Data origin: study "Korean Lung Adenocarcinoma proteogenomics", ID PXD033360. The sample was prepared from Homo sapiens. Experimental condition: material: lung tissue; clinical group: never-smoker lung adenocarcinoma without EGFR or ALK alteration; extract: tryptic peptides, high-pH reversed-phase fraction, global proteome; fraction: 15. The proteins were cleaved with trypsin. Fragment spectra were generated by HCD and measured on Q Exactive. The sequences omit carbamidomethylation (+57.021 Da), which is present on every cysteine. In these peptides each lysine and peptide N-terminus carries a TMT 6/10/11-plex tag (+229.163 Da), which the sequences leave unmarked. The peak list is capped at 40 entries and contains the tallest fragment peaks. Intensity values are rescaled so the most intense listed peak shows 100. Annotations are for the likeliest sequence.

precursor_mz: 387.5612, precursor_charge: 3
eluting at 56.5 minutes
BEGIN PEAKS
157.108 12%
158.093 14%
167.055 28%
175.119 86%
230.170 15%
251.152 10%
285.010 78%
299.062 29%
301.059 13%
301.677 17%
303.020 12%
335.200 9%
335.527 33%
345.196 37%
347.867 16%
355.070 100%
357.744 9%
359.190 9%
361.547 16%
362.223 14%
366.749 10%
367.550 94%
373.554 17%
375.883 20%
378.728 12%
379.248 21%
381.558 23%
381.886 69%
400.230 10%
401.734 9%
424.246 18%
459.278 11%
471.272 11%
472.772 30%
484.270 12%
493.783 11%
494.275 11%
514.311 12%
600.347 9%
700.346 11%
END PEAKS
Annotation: 175.119 is y1 +R; 345.196 is b1 +D; 251.152 is b2++ +R; 359.190 is b4++ +ES; 493.783 is b6++ +LR; 157.108 is y1-H2O; 158.093 is y1-NH3; 514.311 is y4-NH3; 400.230 is y6-NH3++; 484.270 is b2-NH3; 700.346 is b4-NH3; 381.558 is p-H2O+++; 381.886 is p-NH3+++; 230.170 is tag ion
Assignment: DRESLRR (confidence 0.95)
Mods: only the fixed ones
Molecular formula: C44[13C]4H86N17[15N]O15
Calculated mass: 1159.6625 Da
Backbone bonds with an ion: 4 of 6
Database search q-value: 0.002
From protein: Eukaryotic translation initiation factor 3 subunit A (EIF3A, Q14152)
Neutral mass: 1159.662 Da